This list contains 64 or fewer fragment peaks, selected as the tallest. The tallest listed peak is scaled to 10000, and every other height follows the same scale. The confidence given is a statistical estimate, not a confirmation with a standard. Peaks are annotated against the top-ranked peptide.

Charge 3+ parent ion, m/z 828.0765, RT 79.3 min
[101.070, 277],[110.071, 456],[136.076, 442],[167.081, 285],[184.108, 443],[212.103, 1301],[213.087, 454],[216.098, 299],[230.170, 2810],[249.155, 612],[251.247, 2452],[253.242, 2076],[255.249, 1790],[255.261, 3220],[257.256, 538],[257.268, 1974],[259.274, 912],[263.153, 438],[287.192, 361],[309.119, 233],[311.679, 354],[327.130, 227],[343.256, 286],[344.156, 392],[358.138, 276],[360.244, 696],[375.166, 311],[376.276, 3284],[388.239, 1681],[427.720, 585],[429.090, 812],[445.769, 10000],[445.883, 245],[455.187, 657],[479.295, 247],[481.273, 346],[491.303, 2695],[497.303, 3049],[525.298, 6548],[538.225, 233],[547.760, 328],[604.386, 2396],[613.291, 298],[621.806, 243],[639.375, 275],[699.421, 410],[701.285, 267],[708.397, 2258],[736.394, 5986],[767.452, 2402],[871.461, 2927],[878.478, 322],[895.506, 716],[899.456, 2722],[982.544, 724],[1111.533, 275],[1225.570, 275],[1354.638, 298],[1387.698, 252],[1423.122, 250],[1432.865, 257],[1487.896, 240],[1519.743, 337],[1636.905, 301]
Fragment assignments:
m/z 376.276: y1
m/z 491.303: y2
m/z 604.386: y3
m/z 767.452: y4
m/z 895.506: y5
m/z 982.544: y6
m/z 287.192: b1
m/z 388.239: b2
m/z 525.298: b3
m/z 263.153: b3²⁺
m/z 311.679: b4²⁺
m/z 736.394: b5
m/z 899.456: b6
m/z 1111.533: b8
m/z 1225.570: b10
m/z 613.291: b10²⁺
m/z 878.478: y5-NH3
m/z 1354.638: y10-NH3
m/z 547.760: b8-NH3²⁺
m/z 360.244: a2
m/z 497.303: a3
m/z 708.397: a5
m/z 871.461: a6
m/z 184.108: internal PN-CO
m/z 212.103: internal PN
m/z 213.087: internal PD
m/z 216.098: internal SQ
m/z 327.130: internal PDGG
m/z 358.138: internal DGGQ
m/z 375.166: internal PNY
m/z 455.187: internal PDGGQ
m/z 101.070: Q immonium
m/z 110.071: H immonium
m/z 136.076: Y immonium
m/z 230.170: whole tag
Leading candidate: (+229.16)-GTHPNYPDGGQM(+15.99)SQYLDK(+229.16), 0.99
Chemical formula: C102[13C]8H166N26[15N]2O35S | Calculated mass: 2481.2000 Da | Bonds covered: 14 of 17 | Measured neutral mass: 2481.208 Da | Residues whose order the peaks leave open: P7-D8, Q11-M12

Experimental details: This one is from Cyprinodon variegatus. Experimental condition: run type: fraction series; material: liver; sex: male; TMT mix: 5 ethinyl estradiol 100 ng/L pools and 5 solvent control (DMSO) pools; time: 7 days exposure. The proteins had been digested by trypsin. The mass spectrometer used for acquisition was LTQ Orbitrap Elite.